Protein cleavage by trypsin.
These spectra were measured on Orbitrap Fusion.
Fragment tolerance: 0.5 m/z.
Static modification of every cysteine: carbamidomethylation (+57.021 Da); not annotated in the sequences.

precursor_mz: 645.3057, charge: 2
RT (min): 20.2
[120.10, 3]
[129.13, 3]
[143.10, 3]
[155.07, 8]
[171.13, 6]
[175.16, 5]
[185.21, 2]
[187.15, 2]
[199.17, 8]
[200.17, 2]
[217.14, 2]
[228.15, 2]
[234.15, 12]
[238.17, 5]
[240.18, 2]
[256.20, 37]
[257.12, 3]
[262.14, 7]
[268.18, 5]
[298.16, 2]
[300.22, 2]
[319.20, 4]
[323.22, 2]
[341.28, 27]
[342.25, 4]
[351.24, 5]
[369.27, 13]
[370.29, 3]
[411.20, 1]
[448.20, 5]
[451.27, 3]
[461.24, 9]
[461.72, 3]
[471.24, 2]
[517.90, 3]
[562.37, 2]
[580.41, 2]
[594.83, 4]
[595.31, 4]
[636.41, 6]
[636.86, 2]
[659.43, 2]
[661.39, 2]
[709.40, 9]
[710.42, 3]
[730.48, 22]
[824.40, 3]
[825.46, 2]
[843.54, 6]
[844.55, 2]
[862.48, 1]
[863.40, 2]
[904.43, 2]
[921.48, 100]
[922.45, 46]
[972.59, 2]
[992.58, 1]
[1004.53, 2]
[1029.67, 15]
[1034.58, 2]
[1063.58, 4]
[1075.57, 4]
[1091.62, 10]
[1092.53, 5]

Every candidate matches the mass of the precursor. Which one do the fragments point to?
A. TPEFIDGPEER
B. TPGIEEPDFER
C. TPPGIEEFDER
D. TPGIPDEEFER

(D)

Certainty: very strong
Fragment ions: imm F (120.10); a2 (171.13); y1 (175.16); b2 (199.17); a3 (228.15); b3-H2O (238.17); b3 (256.20); a4 (341.28); b4-H2O (351.24); b4 (369.27); b4 13C (370.29); y3 (451.27); y7^2 (461.24); y8^2 (517.90); y4 (580.41); y10^2 (594.83); prec-H2O^2 (636.41); y5 (709.40); b7 (710.42); y6 (824.40); y6 13C (825.46); y7 (921.48); y7 13C (922.45); y8 (1034.58); y9 (1091.62); y9 13C (1092.53)